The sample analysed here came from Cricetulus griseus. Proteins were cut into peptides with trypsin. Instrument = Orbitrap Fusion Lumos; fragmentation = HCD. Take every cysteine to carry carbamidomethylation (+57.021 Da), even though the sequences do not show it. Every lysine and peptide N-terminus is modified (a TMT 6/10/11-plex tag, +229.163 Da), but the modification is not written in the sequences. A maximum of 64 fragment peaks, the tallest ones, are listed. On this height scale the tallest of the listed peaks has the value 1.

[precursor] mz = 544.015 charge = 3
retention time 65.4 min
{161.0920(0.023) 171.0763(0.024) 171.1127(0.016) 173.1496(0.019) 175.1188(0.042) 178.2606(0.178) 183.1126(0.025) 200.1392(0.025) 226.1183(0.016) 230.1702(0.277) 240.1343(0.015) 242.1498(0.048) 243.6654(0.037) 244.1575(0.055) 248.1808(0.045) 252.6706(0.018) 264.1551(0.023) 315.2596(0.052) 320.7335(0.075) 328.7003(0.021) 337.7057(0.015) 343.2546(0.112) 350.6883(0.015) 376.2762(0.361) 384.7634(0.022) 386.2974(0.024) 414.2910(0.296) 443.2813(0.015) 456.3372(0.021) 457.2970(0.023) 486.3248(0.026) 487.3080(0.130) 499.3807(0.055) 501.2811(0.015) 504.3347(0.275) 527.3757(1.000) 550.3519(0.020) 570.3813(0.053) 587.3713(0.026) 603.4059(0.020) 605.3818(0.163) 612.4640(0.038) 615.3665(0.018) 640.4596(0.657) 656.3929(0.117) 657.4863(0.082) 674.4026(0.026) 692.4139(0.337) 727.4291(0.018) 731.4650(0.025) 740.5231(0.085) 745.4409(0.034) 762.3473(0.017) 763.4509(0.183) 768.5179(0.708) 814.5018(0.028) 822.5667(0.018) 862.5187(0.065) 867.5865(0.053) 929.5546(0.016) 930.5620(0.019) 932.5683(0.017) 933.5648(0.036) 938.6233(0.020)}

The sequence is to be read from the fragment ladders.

Neutral precursor mass: 1629.023 Da, from m/z 544.015 at charge 3+.

Reading from the C-terminal end, the y series starts at water plus a proton (19.018):
y1 376.2762: +357.2584 = K(+229.16)
y2 504.3347: +128.0585 = Q
y3 605.3818: +101.0471 = T
y4 692.4139: +87.0321 = S
y5 763.4509: +71.0370 = A
y6 862.5187: +99.0678 = V
The last y ion falls 767.51 short of MH+, which corresponds to an unassigned stretch

b-ion ladder, read starting at the N-terminus, from a single proton (1.007):
b1 343.2546: +342.2473 = L/I with the terminal +229.16
b2 414.2910: +71.0364 = A
b3 527.3757: +113.0847 = L/I
b4 640.4596: +113.0839 = L/I
b5 768.5179: +128.0583 = Q
b6 867.5865: +99.0686 = V
b7 938.6233: +71.0368 = A

The match is LALLQVASTQK (calculated mass 1629.023 Da). The mass differences alone cannot distinguish L from I.

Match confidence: confident
Peaks accounted for: internal VA = 171.1127, whole tag = 230.1702, internal LQ = 242.1498, y(2)-NH3++ = 244.1575, y(2)++ = 252.6706, a(1) = 315.2596, y(4)-H2O++ = 337.7057, b(1) = 343.2546, y(1) = 376.2762, a(2) = 386.2974, b(2) = 414.2910, y(2)-H2O = 486.3248, y(2)-NH3 = 487.3080, a(3) = 499.3807, y(2) = 504.3347, b(3) = 527.3757, y(3)-H2O = 587.3713, y(3) = 605.3818, a(4) = 612.4640, b(4) = 640.4596, y(4)-H2O = 674.4026, y(4) = 692.4139, a(5) = 740.5231, y(5)-H2O = 745.4409, y(5) = 763.4509, b(5) = 768.5179, y(6) = 862.5187, b(6) = 867.5865, b(7) = 938.6233